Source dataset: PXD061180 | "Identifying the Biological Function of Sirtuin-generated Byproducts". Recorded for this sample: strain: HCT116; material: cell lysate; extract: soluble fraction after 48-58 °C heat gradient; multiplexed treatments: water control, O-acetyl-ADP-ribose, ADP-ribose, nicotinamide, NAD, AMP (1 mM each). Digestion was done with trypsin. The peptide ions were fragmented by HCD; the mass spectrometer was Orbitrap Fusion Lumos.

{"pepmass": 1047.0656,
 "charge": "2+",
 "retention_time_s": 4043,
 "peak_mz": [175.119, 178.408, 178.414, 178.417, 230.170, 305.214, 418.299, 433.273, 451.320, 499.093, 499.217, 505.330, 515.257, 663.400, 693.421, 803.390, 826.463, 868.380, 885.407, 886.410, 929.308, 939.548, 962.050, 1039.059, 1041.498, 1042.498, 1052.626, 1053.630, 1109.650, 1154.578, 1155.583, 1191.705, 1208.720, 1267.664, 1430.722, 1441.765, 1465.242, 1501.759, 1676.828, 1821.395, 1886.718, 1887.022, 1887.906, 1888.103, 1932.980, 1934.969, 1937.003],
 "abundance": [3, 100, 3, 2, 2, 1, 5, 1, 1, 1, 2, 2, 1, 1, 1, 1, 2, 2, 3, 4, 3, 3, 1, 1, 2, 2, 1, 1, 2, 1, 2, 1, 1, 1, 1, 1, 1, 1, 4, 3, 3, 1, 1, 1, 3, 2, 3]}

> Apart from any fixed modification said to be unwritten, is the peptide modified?
Yep: a TMTpro tag on the N-terminus.

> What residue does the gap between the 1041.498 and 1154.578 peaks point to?
Delta = 113.080; match: leucine or isoleucine (L/I) (residue mass 113.084).

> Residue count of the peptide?
The peptide has 17 residues.

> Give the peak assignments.
  175.119 y1
  515.257 y4
  885.407 y8
  1041.498 y10
  1154.578 y11
  1267.664 y12
  1430.722 y13
  1501.759 y14
  418.299 b1
  505.330 b2
  663.400 b4
  826.463 b5
  939.548 b6
  1052.626 b7
  1109.650 b8
  1208.720 b9
  868.380 y8-17
  305.214 cleaved tag
  886.410 y8 13C
  1042.498 y10 13C
  1053.630 b7 13C
  1155.583 y11 13C

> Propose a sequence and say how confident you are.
{"[+304.2071]-LSSAYLLGVPGSEQPDR": 0.99}

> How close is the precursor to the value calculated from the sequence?
The calculated value is m/z 1047.0635, and the resulting error is +2.0 ppm.

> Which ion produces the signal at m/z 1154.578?
m/z 1154.578 is due to y11, that is, the last 11 residues (LGVPGSEQPDR), charge 1+.